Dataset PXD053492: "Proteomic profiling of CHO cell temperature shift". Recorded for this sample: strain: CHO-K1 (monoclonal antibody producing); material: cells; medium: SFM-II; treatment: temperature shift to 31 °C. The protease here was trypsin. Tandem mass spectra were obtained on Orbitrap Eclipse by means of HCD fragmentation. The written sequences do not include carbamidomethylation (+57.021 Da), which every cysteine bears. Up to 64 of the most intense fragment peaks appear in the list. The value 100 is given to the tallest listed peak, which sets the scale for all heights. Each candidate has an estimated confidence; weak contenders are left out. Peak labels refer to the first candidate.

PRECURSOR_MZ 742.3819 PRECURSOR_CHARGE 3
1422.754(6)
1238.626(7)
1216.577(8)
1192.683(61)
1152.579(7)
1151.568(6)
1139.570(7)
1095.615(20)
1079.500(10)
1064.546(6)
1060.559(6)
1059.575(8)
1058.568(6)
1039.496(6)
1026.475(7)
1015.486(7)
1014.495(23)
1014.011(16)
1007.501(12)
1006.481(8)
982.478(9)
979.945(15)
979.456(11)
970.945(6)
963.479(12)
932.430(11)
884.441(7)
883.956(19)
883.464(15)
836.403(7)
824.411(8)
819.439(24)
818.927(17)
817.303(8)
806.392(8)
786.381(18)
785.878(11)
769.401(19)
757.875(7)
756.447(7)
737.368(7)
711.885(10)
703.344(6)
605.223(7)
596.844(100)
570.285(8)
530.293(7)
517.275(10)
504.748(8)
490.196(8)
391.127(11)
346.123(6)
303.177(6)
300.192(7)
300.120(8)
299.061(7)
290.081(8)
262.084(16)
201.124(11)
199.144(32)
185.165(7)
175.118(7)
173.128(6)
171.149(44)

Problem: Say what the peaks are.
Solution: {"y6": 756.447, "y9 +PEL": 1095.615, "y10 +P": 1192.683, "y10^2": 596.844, "y12 +TE": 1422.754, "y12^2": 711.885, "y13^2 +D": 769.401, "y14^2 +V": 818.927, "y15^2 +E": 883.464, "y16^2 +C": 963.479, "y17^2 +T": 1014.011, "b2 +VV": 199.144, "b3 +T": 300.192, "a2": 171.149, "VT-28 internal": 173.128, "VT internal": 201.124, "TC internal": 262.084, "CE internal": 290.081, "DTE internal": 346.123, "TCE internal": 391.127, "VTCE internal": 490.196}

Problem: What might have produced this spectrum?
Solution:
1. VVTCEVDTEPPELGRPLWK: very strong, 99%

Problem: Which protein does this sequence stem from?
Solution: Catechol O-methyltransferase domain-containing protein 1 (Comtd1, G3GWR3), residues 130 to 148.

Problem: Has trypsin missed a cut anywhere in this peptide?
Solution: None.

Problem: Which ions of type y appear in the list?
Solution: y6, y9, y10, y12, y13, y14, y15, y16 and y17.

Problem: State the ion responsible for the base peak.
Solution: At m/z 596.844 the ion is y10^2, which denotes the last 10 residues (PPELGRPLWK), charge 2+.